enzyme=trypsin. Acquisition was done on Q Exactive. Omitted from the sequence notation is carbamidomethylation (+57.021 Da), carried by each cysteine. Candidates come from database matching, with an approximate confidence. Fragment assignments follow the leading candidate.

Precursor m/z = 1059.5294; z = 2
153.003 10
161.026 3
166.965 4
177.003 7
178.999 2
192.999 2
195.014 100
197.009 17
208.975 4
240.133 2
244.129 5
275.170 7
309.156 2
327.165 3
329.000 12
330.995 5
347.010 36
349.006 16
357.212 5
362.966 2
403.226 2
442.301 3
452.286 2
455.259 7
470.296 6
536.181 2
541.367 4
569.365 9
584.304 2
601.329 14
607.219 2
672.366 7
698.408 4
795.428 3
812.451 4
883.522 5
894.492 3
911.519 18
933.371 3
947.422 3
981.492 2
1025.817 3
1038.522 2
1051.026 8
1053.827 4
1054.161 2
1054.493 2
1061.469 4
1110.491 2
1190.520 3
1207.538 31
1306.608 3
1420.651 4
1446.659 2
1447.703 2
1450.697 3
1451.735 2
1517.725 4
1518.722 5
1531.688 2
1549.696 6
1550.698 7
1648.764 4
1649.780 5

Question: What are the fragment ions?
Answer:
b2+: 244.129
y2+: 275.170
internal PTQ-H2O: 309.156
internal PTQ: 327.165
b3+: 357.212
y3+: 403.226
a4+: 442.301
b4-H2O+: 452.286
internal PTQK: 455.259
b4+: 470.296
internal PYCD: 536.181
a5+: 541.367
b5+: 569.365
y5-NH3+: 584.304
y5+: 601.329
internal PYCDA: 607.219
y6+: 672.366
b6+: 698.408
b7-NH3+: 795.428
b7+: 812.451
a8+: 883.522
b8-NH3+: 894.492
b8+: 911.519
y8+: 947.422
y9+: 1110.491
y10-NH3+: 1190.520
y10+: 1207.538
y11+: 1306.608
y12+: 1420.651
b13+: 1517.725
b13+ isotope: 1518.722
y13-H2O+: 1531.688
y13+: 1549.696
y13+ isotope: 1550.698
y14+: 1648.764
y14+ isotope: 1649.780

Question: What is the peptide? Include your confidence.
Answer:
* KDLLVENVPYCDAPTQKQ (confidence 99%)

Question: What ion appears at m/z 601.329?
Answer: The ion y5+ accounts for m/z 601.329: the last 5 residues (PTQKQ), charge 1+.

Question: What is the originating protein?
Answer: Complex III assembly factor LYRM7 (LYRM7, Q5U5X0, Homo sapiens), residues 87 to 104.

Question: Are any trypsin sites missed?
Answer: 2 left uncut: after K1 and K17.